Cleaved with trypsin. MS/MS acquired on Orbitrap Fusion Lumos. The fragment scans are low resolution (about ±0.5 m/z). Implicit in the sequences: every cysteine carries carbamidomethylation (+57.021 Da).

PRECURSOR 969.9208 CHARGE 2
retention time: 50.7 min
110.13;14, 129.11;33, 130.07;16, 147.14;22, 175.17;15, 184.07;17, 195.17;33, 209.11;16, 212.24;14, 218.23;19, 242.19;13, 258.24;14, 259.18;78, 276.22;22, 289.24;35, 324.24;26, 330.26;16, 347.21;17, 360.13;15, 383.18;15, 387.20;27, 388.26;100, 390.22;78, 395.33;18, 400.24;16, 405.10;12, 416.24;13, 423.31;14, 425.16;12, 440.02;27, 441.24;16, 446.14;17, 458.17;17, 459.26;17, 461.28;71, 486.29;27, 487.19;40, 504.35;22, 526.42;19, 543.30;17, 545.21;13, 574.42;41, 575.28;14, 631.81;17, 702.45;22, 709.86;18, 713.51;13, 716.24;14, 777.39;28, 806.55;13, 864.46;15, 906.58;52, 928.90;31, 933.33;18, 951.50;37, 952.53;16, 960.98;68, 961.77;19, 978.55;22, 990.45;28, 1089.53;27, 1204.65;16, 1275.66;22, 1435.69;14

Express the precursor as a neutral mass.
From (m/z − 1.00728) × 2 we get 1937.827 Da.

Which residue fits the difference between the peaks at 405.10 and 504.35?
The spacing of 99.25 matches valine (V), whose residue mass is 99.07.

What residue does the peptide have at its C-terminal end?
Lysine (K)

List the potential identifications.
QM[Oxidation]EVCADVCQQIAGGEK (very strong)

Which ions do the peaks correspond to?
147.14 → y1
390.22 → y4
461.28 → y5
574.42 → y6
702.45 → y7
990.45 → y9
1089.53 → y10
1204.65 → y11
1275.66 → y12
1435.69 → y13
405.10 → b3
504.35 → b4
129.11 → y1-18
259.18 → b2-17
387.20 → b3-18
388.26 → b3-17
486.29 → b4-18
487.19 → b4-17
258.24 → y2-18 or b2-18
276.22 → y2 or b2
960.98 → p-18^2+
575.28 → y6 iso1

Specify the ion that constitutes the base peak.
The identity of the m/z 388.26 peak is b3-17: the first 3 residues (QME), charge 1+ after loss of ammonia.

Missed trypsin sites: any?
Zero missed sites.

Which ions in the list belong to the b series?
b3 and b4.